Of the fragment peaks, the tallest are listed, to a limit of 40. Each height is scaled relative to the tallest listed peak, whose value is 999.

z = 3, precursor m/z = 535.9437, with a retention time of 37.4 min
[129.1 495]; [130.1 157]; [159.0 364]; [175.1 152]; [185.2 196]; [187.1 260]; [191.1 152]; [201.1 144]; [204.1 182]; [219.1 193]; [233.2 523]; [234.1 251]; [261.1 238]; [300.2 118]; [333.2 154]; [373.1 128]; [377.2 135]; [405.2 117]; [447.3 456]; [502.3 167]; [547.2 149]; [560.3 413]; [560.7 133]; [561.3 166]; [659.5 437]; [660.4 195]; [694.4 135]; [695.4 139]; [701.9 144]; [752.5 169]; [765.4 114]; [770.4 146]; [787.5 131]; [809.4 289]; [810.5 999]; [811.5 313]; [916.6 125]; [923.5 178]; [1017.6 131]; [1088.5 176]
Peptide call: DAIFAATEQVINEGK
Chance of being right: 99%
Next best: -
Modifications: none; Calculated monoisotopic mass: 1604.8046 Da; Error: +2.9 ppm; Share of listed intensity explained: 41%; Backbone bonds with an ion: 10 of 14; Protein match: Isocitrate dehydrogenase (NAD(+)) (Nmar_1379, A9A2N6); Species: Nitrosopumilus maritimus; Stretches of unproven order: D1-A2, F4-A5, I11-N12, G14-K15
Marked peaks: [(204.1, "y2"), (333.2, "y3"), (560.3, "y5"), (659.5, "y6"), (787.5, "y7"), (916.6, "y8"), (1017.6, "y9"), (1088.5, "y10"), (187.1, "b2"), (300.2, "b3"), (129.1, "y1-H2O"), (770.4, "y7-NH3"), (159.0, "a2"), (447.3, "y4 or b4"), (660.4, "y6 isotope")]

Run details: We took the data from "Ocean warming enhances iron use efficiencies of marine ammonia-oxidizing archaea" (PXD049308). The material is from Nitrosopumilus maritimus SCM1. Sample conditions: strain: SCM1; material: whole cells; medium: trace metal clean medium with 1 mM ammonia. Digestion protease: trypsin. Measured on Orbitrap Fusion. MS2 resolution: low (0.5 m/z tolerance).